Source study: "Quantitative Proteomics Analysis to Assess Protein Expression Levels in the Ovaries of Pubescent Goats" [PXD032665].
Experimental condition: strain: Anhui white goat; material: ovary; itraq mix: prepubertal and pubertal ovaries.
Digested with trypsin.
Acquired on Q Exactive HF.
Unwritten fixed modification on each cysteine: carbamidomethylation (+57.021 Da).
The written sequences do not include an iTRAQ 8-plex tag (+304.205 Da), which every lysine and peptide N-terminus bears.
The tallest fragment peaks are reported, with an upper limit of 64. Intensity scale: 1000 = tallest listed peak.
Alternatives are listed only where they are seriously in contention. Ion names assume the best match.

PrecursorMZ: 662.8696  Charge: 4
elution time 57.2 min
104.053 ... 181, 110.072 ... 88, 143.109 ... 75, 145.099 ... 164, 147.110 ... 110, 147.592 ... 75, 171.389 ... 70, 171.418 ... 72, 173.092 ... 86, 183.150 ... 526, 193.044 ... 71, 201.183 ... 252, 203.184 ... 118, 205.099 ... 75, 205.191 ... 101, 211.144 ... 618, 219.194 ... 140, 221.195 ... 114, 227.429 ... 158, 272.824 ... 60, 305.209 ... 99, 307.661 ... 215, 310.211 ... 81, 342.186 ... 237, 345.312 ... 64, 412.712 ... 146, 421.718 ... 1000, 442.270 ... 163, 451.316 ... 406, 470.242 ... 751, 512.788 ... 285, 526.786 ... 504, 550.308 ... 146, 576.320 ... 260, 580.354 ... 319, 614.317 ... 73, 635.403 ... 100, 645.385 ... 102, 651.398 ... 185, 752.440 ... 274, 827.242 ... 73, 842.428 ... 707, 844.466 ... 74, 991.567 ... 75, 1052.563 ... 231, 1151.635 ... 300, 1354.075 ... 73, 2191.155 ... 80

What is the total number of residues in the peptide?
19 residues in total.

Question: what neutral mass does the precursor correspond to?
First m/z − 1.00728, then × 4: 2647.449 Da.

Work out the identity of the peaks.
m/z 451.316: y1
m/z 580.354: y2
m/z 651.398: y3
m/z 752.440: y4
m/z 442.270: b1
m/z 614.317: b3
m/z 307.661: b3 2+
m/z 842.428: b5
m/z 421.718: b5 2+
m/z 470.242: b6 2+
m/z 1052.563: b7
m/z 526.786: b7 2+
m/z 1151.635: b8
m/z 576.320: b8 2+
m/z 991.567: y7-H2O
m/z 412.712: b5-H2O 2+
m/z 173.092: internal TA
m/z 183.150: internal PL-CO
m/z 211.144: internal PL
m/z 310.211: internal PLV
m/z 342.186: internal PLM
m/z 104.053: immonium M
m/z 110.072: immonium H
m/z 305.209: cleaved tag

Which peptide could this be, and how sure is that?
HGDLDPLVPLMFGSLTAEK (very high)

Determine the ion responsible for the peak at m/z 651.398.
Ion: y3. m/z: 651.398. Corresponds to the last 3 residues (AEK), charge 1+.

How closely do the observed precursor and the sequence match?
Expected m/z 662.8699; deviation -0.4 ppm.

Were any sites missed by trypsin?
Zero missed sites.

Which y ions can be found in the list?
y1, y2, y3 and y4.